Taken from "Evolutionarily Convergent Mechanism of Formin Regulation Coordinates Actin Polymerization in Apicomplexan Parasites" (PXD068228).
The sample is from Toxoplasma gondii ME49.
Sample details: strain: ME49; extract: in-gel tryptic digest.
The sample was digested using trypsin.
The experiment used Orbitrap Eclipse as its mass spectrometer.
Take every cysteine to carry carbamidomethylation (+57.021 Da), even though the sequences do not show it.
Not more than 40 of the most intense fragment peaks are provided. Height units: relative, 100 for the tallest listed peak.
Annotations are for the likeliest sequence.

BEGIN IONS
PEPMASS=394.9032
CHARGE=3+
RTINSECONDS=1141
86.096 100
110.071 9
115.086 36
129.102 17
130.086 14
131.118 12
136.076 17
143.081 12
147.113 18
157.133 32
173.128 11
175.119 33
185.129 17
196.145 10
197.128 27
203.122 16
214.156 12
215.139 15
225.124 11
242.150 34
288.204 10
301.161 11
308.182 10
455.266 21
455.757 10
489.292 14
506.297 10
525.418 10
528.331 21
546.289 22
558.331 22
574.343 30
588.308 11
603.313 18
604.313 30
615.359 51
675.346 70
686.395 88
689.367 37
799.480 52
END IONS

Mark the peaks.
[(86.096, "Imm-L/I"), (115.086, "a2"), (129.102, "y1-18"), (130.086, "y1-17"), (143.081, "b2"), (147.113, "y1"), (157.133, "internal AL-28"), (185.129, "internal AL"), (214.156, "internal LQ-28"), (242.150, "internal LQ"), (301.161, "internal SGR"), (308.182, "y6^2"), (455.266, "y9-18^2"), (455.757, "y9-17^2"), (528.331, "y5"), (615.359, "y6"), (686.395, "y7"), (799.480, "y8")]

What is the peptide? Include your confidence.
AALQLASGRPAK
P(correct): 99%

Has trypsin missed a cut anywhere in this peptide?
Zero missed sites.

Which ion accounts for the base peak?
mz=86.096; ion=Imm-L/I; description=the immonium ion of leucine or isoleucine

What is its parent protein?
Signal recognition particle subunit SRP72 (TGME49_275802, S8GJ89), residues 400 to 411.

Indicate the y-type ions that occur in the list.
y1, y5, y6, y7 and y8.